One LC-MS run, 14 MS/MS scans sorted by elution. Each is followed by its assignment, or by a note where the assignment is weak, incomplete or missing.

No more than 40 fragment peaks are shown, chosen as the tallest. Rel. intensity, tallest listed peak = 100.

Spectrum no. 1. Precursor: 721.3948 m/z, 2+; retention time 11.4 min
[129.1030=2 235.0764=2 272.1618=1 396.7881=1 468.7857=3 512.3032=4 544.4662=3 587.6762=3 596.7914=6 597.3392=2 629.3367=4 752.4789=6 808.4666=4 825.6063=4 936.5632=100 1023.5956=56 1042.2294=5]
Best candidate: ALSM(ox)SPSGPVRPVK
Confidence: 0.90
Alternative assignments: none
Modified residues: oxidation on M4
Formula: C62H108N18O19S
Calculated monoisotopic mass: 1440.7759 Da
Intensity explained: 87%
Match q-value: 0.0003
Protein: AP2 domain transcription factor AP2V-2 (BN1205_033270, V4ZE20)
Position in protein: 1779-1792
Order taken from the database: A1-L2, P6-S7, G8-K14
Annotated peaks:
936.5632,y9
1023.5956,y10
752.4789,y7
512.3032,y10^2
629.3367,y12^2
468.7857,y9^2
597.3392,y12-CH4SO^2
129.1030,y1-H2O
235.0764,internal SM(ox)
272.1618,b3

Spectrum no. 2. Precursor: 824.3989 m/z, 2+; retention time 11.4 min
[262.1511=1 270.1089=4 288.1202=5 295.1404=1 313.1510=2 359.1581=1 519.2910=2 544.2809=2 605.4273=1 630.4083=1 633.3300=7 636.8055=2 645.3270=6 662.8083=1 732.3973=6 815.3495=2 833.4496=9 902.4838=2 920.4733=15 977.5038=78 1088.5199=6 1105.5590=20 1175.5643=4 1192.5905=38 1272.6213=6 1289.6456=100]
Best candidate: ATDAPSQGSTVNSAVSR
Confidence: 0.99
Alternative assignments: none
Modified residues: none
Formula: C65H110N22O28
Calculated monoisotopic mass: 1646.7860 Da
Intensity explained: 99%
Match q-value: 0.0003
Order taken from the database: A1-D3, S13-V15, S16-R17
Annotated peaks:
1289.6456,y13
977.5038,y10
1192.5905,y12
1105.5590,y11
920.4733,y9
833.4496,y8
633.3300,y6
1088.5199,y11-NH3
645.3270,y13^2
1272.6213,y13-NH3
732.3973,y7
288.1202,b3
270.1089,b3-H2O
1175.5643,y12-NH3
902.4838,y9-H2O
636.8055,y13-NH3^2
519.2910,y5
544.2809,y11-H2O^2
815.3495,b9
313.1510,internal PSQ
262.1511,y2
295.1404,internal PSQ-H2O
359.1581,b4

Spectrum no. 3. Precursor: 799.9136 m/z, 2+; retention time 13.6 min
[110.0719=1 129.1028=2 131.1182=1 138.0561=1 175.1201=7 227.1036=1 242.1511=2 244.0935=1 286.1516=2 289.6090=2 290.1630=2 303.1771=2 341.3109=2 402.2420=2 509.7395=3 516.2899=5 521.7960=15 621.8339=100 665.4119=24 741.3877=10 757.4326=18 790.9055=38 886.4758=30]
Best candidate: LQDAERELQNVQR
Confidence: 0.99
Alternative assignments: none
Modified residues: none
Formula: C65H111N23O24
Calculated monoisotopic mass: 1597.8172 Da
Intensity explained: 82%
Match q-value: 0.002
Protein: Uncharacterized protein (BN1205_083300, B9PTP9)
Position in protein: 789-801
Order taken from the database: L1-Q2, A4-E5, L8-Q9
Annotated peaks:
621.8339,y10^2
790.9055,precursor-H2O^2
886.4758,y7
757.4326,y6
521.7960,y8^2
175.1201,y1
516.2899,y4
242.1511,b2
402.2420,y3
303.1771,y2
286.1516,y2-NH3
244.0935,internal QD

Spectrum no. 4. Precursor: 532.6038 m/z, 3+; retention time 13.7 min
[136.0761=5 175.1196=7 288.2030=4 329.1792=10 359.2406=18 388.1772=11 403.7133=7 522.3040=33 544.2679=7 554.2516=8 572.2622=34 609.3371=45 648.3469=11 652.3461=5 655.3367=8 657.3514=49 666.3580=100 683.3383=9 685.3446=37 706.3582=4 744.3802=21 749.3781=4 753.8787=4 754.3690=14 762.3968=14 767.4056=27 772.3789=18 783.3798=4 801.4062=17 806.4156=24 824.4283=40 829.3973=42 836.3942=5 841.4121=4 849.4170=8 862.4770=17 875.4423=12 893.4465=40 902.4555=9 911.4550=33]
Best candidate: AC(cam)RPSLSGTGSYAIR
Confidence: 0.99
Alternative assignments: none
Modified residues: carbamidomethylation on C2
Formula: C66H110N22O22S
Calculated monoisotopic mass: 1594.7886 Da
Intensity explained: 86%
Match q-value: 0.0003
Protein: PHD-finger domain-containing protein (BN1205_024690, V4ZPR2)
Position in protein: 780-794
Order taken from the database: A1-R3, P4-S5
Annotated peaks:
666.3580,y6
657.3514,a6
609.3371,y5
829.3973,b8
824.4283,y8
893.4465,y9-H2O
685.3446,b6
572.2622,b5
522.3040,y4
911.4550,y9
767.4056,y7
806.4156,y8-H2O
744.3802,a7
359.2406,y3
772.3789,b7
801.4062,a8
754.3690,b7-H2O
648.3469,y6-H2O
388.1772,b3
554.2516,b5-H2O
403.7133,y8-H2O^2
175.1196,y1
544.2679,a5
136.0761,Imm-Y
288.2030,y2
753.8787,y14-H2O^2

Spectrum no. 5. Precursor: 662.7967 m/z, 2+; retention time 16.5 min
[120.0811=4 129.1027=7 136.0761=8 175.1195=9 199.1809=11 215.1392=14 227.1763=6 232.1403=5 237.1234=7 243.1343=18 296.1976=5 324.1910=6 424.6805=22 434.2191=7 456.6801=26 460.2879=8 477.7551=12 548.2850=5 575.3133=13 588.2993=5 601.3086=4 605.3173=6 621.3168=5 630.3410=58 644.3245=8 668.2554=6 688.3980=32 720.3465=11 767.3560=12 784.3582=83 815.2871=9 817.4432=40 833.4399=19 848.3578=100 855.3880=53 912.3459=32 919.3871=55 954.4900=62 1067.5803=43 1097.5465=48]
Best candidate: ELVAPM(ox)C(cam)M(ox)WR
Confidence: 0.90
Alternative assignments: none
Modified residues: oxidation on M6, carbamidomethylation on C7 and oxidation on M8
Formula: C56H89N15O16S3
Calculated monoisotopic mass: 1323.5774 Da
Intensity explained: 22%
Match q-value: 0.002
Protein: Corepressor complex CRC230 (BN1205_106750, A0A0F7V117)
Position in protein: 1206-1215
Order taken from the database: E1-L2, V3-A4, C7-W9
Annotated peaks:
919.3871,y7-CH4SO
912.3459,y6
456.6801,y6^2
424.6805,y6-CH4SO^2
243.1343,b2
215.1392,a2
815.2871,y5
175.1195,y1
668.2554,y4
324.1910,b3-H2O

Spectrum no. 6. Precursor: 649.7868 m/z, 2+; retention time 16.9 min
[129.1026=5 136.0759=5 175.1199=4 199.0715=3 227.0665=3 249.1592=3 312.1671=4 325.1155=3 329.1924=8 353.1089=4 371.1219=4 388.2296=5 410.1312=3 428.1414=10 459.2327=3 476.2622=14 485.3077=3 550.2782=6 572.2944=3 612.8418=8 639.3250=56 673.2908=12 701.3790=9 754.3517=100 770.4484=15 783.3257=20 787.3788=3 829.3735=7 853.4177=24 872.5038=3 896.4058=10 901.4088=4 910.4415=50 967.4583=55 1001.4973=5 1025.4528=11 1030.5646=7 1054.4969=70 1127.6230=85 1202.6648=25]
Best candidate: EDSGGVDYFGPR
Confidence: 0.99
Alternative assignments: none
Modified residues: none
Formula: C56H79N15O21
Calculated monoisotopic mass: 1297.5575 Da
Intensity explained: 61%
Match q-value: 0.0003
Protein: Uncharacterized protein (BN1205_003070, B6KH95)
Position in protein: 1504-1515
Order taken from the database: E1-D2, G10-P11
Annotated peaks:
754.3517,y6
1054.4969,y10
639.3250,y5
967.4583,y9
910.4415,y8
853.4177,y7
476.2622,y4
428.1414,b5-H2O
329.1924,y3
136.0759,Imm-Y
175.1199,y1
312.1671,y3-NH3
371.1219,b4-H2O
227.0665,b2-H2O
459.2327,y4-NH3

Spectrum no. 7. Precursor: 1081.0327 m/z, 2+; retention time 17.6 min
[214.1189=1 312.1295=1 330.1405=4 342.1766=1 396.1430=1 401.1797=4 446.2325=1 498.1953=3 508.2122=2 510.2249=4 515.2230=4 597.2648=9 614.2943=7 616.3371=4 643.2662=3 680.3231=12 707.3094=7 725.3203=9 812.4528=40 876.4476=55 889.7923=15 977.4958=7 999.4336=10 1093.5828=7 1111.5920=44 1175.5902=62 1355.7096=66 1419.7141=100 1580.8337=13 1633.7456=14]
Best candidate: VNAGSNAQPFPTTPVGIM(ox)SEK
Confidence: 0.90
Alternative assignments: none
Modified residues: oxidation on M18
Formula: C93H149N25O32S
Calculated monoisotopic mass: 2160.0521 Da
Intensity explained: 83%
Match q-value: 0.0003
Protein: Uncharacterized protein (TGVEG_310177, A0A125YPX0)
Position in protein: 107-127
Order taken from the database: V1-N2, A3-G4, S5-A7, P9-F10, P11-T12, P14-V15, G16-I17, M18-K21
Annotated peaks:
1419.7141,y13
1355.7096,y13-CH4SO
1175.5902,y11
876.4476,y8
1111.5920,y11-CH4SO
812.4528,y8-CH4SO
680.3231,y6
725.3203,b8-NH3
597.2648,b7-NH3
614.2943,b7
977.4958,y9
401.1797,internal SNAQ
510.2249,y4
330.1405,internal NAGS
342.1766,b4
214.1189,b2

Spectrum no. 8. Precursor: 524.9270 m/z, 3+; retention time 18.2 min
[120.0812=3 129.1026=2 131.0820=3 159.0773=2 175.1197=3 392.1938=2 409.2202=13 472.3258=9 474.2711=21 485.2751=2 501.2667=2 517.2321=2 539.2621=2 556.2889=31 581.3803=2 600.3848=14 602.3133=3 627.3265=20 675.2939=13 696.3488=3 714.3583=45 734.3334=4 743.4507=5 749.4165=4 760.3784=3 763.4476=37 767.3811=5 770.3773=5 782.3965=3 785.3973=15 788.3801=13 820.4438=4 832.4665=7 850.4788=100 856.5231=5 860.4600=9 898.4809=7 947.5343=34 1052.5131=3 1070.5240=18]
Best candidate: SAESKGDLASAFFSR
Confidence: 0.99
Alternative assignments: none
Modified residues: none
Formula: C68H105N19O24
Calculated monoisotopic mass: 1571.7580 Da
Intensity explained: 42%
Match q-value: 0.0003
Protein: PHD-finger domain-containing protein (BN1205_024690, V4ZPR2)
Position in protein: 68-82
Order taken from the database: S1-A2, E3-K5, G6-D7, F13-S14
Annotated peaks:
714.3583,y6
556.2889,y4
627.3265,y5
1070.5240,y10
785.3973,y7
409.2202,y3
675.2939,b7
788.3801,b8
898.4809,y8
767.3811,y7-H2O
131.0820,a2
175.1197,y1
696.3488,y6-H2O
120.0812,Imm-F
1052.5131,y10-H2O
392.1938,y3-NH3
539.2621,y4-NH3
159.0773,b2
Looks chimeric with: VPSYQALLR/2 at m/z 523.80, with y4 472.3258, y5 600.3848, y6 763.4476, y7 850.4788, y8 947.5343

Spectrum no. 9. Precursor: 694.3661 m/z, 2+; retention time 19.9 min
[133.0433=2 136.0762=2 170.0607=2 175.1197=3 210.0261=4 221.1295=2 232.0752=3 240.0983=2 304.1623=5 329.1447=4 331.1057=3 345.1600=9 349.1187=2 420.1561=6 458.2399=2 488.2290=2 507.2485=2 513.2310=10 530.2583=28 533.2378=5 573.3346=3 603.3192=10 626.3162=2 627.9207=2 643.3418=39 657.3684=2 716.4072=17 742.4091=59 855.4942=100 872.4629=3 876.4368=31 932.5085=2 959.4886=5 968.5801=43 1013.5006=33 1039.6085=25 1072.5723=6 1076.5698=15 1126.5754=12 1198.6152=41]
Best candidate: STC(cam)ALLVLPEER
Confidence: 0.99
Alternative assignments: none
Modified residues: carbamidomethylation on C3
Formula: C59H102N16O20S
Calculated monoisotopic mass: 1386.7177 Da
Intensity explained: 63%
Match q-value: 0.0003
Protein: AP2 domain transcription factor AP2VIII-4 (BN1205_020235, V5BLE9)
Position in protein: 1028-1039
Order taken from the database: S1-C3, P9-E10
Annotated peaks:
855.4942,y7
742.4091,y6
968.5801,y8
643.3418,y5
530.2583,y4
1039.6085,y9
513.2310,y4-NH3
345.1600,internal C(cam)AL
420.1561,b4
304.1623,y2
533.2378,b5
175.1197,y1
331.1057,b3-H2O
232.0752,internal C(cam)A
349.1187,b3
626.3162,y5-NH3
133.0433,Imm-C(cam)

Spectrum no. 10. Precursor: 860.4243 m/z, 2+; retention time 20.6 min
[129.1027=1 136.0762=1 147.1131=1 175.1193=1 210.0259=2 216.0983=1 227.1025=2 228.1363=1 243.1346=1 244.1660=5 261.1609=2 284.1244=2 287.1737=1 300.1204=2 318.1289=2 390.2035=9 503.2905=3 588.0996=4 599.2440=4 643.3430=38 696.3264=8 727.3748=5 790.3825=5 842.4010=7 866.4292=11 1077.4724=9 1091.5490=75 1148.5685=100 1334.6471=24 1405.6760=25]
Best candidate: GSAVAWGPGAGLGFSETR
Confidence: 0.90
Alternative assignments: none
Modified residues: none
Formula: C76H114N22O24
Calculated monoisotopic mass: 1718.8376 Da
Intensity explained: 71%
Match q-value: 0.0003
Protein: Uncharacterized protein (BN1205_003070, B6KH95)
Position in protein: 698-715
Order taken from the database: G1-A3, P8-A10, G11-L12, G13-T17
Annotated peaks:
1148.5685,y12
1091.5490,y11
1405.6760,y14
1334.6471,y13
866.4292,y8
696.3264,y6
318.1289,internal SET
300.1204,internal SET-H2O
216.0983,b3
175.1193,y1
228.1363,internal GLG

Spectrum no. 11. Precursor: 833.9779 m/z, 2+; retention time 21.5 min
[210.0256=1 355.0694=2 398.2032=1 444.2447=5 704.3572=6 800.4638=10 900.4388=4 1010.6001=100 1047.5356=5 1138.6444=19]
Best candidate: TLGSGLQPLPQSLLSR
Confidence: 0.60
Alternative assignments: none
Annotated peaks:
1010.6001,y9
1138.6444,y10
800.4638,y7
398.2032,b5-H2O

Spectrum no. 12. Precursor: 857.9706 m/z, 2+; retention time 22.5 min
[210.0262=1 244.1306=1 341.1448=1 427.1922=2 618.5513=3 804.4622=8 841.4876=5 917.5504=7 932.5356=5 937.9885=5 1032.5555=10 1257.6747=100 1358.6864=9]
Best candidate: SVGLTPQDLSALTGVTR
Confidence: 0.90
Alternative assignments: none
Modified residues: none
Formula: C73H127N21O26
Calculated monoisotopic mass: 1713.9261 Da
Intensity explained: 81%
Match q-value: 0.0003
Protein: Perforin-like protein 1 (PLP1, G3G7T2)
Position in protein: 794-810
Order taken from the database: S1-G3, L4-T5, P6-Q7, S10-R17
Annotated peaks:
1257.6747,y12
1032.5555,y10
804.4622,y8
917.5504,y9
244.1306,b3
341.1448,internal PQD

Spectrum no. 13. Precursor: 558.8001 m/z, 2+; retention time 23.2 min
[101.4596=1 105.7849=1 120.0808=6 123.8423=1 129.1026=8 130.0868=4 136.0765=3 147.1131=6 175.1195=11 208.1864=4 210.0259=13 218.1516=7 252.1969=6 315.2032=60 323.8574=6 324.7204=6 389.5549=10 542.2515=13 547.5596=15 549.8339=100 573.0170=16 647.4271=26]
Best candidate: (pyro)-QTLDTFLPAK
Confidence: 0.90
Alternative assignments: none
Modified residues: cyclisation to pyroglutamate on the N-terminus
Formula: C52H81N11O16
Calculated monoisotopic mass: 1115.5863 Da
Intensity explained: 32%
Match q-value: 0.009
Protein: AP2 domain transcription factor AP2XI-4 (BN1205_100890, B6K9N0)
Position in protein: 559-568
Order taken from the database: Q1-T5, F6-L7
Annotated peaks:
315.2032,y3
542.2515,b5
129.1026,y1-H2O
218.1516,y2
120.0808,Imm-F
147.1131,y1
130.0868,y1-NH3

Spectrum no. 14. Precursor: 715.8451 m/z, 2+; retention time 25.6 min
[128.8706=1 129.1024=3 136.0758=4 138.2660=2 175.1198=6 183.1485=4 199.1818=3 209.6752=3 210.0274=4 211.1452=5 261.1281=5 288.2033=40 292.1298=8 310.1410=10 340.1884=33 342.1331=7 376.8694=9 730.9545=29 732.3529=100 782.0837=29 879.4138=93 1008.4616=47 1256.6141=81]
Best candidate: (pyro)-QTPLEFAEEDLR
Confidence: 0.99
Alternative assignments: none
Modified residues: cyclisation to pyroglutamate on the N-terminus
Formula: C63H95N15O23
Calculated monoisotopic mass: 1429.6725 Da
Intensity explained: 66%
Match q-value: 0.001
Protein: DnaJ domain-containing protein (BN1205_023720, B6KJQ3)
Position in protein: 502-513
Order taken from the database: Q1-P3, A7-D10
Annotated peaks:
732.3529,y6
879.4138,y7
1008.4616,y8
288.2033,y2
340.1884,internal PLE
310.1410,b3
292.1298,b3-H2O
175.1198,y1
211.1452,internal PL
183.1485,internal PL-CO

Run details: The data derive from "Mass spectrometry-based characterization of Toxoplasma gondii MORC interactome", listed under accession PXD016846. The study covers Toxoplasma gondii RH and Toxoplasma gondii PRU. The study asks which proteins bind the Toxoplasma gondii MORC protein, a transcriptional repressor of sexual commitment. HA-Flag-tagged MORC was affinity purified from tachyzoites of two strains (RH and Pru, both lacking ku80), and the co-purified proteins were separated by gel and identified by tandem mass spectrometry. Recorded for this sample: genotype: HA-Flag-tagged MORC, ku80 knockout; material: parasite cell extract, affinity purified eluate gel band; treatment: anti-FLAG pull-down of MORC. Enzymatic digestion was performed using trypsin.